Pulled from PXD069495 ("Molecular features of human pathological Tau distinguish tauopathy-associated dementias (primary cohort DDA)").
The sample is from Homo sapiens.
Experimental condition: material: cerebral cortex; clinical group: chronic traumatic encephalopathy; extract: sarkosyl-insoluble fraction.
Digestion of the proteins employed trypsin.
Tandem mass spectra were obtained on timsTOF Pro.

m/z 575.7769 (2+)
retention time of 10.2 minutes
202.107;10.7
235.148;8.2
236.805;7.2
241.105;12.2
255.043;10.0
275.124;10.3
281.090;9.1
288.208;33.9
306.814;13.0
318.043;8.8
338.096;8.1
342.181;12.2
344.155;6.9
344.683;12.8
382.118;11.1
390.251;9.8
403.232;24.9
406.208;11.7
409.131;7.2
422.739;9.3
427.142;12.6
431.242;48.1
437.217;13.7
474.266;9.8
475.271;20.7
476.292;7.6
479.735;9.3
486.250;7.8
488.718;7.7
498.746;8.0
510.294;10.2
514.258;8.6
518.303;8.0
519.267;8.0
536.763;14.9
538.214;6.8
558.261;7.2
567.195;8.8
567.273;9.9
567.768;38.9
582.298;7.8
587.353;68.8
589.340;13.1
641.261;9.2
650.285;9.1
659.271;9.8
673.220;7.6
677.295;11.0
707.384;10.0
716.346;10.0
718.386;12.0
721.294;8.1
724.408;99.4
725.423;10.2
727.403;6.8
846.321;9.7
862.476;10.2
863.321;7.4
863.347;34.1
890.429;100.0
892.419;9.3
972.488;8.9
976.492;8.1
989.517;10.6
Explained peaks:
* 288.21 = y2
* 403.23 = y3
* 474.27 = y4
* 587.35 = y5
* 724.41 = y6
* 431.24 = y7²⁺
* 976.49 = y8
* 427.14 = b3
* 677.30 = b5
* 863.35 = b7
* 488.72 = b8²⁺
* 707.38 = y6-NH3
* 409.13 = b3-H2O
* 659.27 = b5-H2O
* 437.22 = internal HIAD
Ranking:
1. C(pam)DHHIADLR 99%
Modified residues: propionamide on C1
Chemical formula: C47H75N17O15S
Theoretical neutral mass: 1149.5349 Da
Precursor mass error: +3.8 ppm
Backbone bonds with an ion: 8 of 8
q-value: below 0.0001
Observed mass: 1149.539 Da
Order not shown by the fragments: none